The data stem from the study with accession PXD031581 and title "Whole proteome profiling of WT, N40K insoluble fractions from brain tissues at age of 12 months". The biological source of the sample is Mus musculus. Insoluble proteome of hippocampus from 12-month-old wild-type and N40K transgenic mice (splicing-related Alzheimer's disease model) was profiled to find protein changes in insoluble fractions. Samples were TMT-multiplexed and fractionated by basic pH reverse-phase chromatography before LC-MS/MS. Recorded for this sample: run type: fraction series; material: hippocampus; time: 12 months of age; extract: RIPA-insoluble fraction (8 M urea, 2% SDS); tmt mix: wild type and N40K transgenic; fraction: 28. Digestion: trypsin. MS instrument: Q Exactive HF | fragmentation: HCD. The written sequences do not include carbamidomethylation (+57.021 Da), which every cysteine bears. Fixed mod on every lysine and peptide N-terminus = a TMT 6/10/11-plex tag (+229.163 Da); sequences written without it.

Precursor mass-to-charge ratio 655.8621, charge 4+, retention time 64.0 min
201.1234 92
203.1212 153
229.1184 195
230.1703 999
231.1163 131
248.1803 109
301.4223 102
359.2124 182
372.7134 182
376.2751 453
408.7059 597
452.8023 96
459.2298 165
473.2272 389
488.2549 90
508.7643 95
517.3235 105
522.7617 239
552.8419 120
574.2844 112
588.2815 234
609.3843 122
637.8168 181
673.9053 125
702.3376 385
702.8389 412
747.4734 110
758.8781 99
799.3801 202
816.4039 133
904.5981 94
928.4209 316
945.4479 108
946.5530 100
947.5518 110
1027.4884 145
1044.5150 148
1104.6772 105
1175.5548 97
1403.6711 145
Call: EERGDEVMVELAENGKK
Match confidence: firm
Mods: only the fixed ones
Formula: C103[13C]12H193N26[15N]3O37S
Monoisotopic mass: 2619.4147 Da
Error: +1.8 ppm
Share of listed intensity explained: 88%
Cleavages seen: 12 of 16
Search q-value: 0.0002
Protein: Myosin-10 (Myh10, Q61879)
Protein positions: 52-68
Interpreted peaks:
- 201.1234: internal-EV-CO
- 203.1212: internal-VM-CO
- 229.1184: internal-EV
- 230.1703: intact tag
- 231.1163: internal-VM
- 359.2124: b(1)
- 376.2751: y(1)
- 408.7059: b(5)²⁺
- 452.8023: y(4)²⁺
- 459.2298: internal-EVMV
- 473.2272: b(6)²⁺
- 488.2549: b(2)
- 517.3235: y(5)²⁺
- 522.7617: b(7)²⁺
- 552.8419: y(6)²⁺
- 588.2815: b(8)²⁺
- 609.3843: y(7)²⁺
- 637.8168: b(9)²⁺
- 673.9053: y(8)²⁺
- 702.3376: b(10)²⁺
- 702.8389: b(10)²⁺ iso1
- 758.8781: b(11)²⁺
- 799.3801: b(5)-NH3
- 816.4039: b(5)
- 904.5981: y(4)
- 928.4209: b(6)-NH3
- 945.4479: b(6)
- 1027.4884: b(7)-NH3
- 1044.5150: b(7)
- 1104.6772: y(6)
- 1175.5548: b(8)
- 1403.6711: b(10)